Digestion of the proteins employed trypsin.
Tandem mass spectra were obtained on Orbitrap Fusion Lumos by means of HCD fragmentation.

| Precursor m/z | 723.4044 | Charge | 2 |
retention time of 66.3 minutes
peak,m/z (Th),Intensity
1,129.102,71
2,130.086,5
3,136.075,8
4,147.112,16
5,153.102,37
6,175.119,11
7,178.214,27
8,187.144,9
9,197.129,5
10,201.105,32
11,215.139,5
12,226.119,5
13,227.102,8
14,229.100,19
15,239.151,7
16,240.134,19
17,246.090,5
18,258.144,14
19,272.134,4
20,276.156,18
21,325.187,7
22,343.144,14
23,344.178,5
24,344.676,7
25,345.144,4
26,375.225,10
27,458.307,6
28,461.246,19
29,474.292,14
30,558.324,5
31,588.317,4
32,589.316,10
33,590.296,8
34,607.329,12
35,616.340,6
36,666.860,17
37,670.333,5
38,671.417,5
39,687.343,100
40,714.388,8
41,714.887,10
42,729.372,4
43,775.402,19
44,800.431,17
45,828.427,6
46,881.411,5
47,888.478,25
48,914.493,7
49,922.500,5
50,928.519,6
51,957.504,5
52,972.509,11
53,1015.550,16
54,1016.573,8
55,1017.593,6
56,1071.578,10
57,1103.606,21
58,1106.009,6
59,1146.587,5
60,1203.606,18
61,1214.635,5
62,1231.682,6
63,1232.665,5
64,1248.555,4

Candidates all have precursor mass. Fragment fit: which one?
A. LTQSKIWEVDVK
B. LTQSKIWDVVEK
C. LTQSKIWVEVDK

It is B, LTQSKIWDVVEK. Matched ions (b and y): 12 for A, 17 for B and 12 for C.

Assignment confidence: very strong
Peak annotations: y1+ = 147.112 | y2+ = 276.156 | y3+ = 375.225 | y4+ = 474.292 | y5+ = 589.316 | y6+ = 775.402 | y7+ = 888.478 | y8+ = 1016.573 | y9+ = 1103.606 | y10+ = 1231.682 | y10++ = 616.340 | y11++ = 666.860 | b2+ = 215.139 | b5+ = 558.324 | b6+ = 671.417 | b8+ = 972.509 | b9+ = 1071.578 | y1-H2O+ = 129.102 | y1-NH3+ = 130.086 | y2-H2O+ = 258.144 | y10-NH3+ = 1214.635 | y10-H2O++ = 607.329 | b2-H2O+ = 197.129 | b3-H2O+ = 325.187 | a2+ = 187.144 | parent-H2O++ = 714.388 | parent-NH3++ = 714.887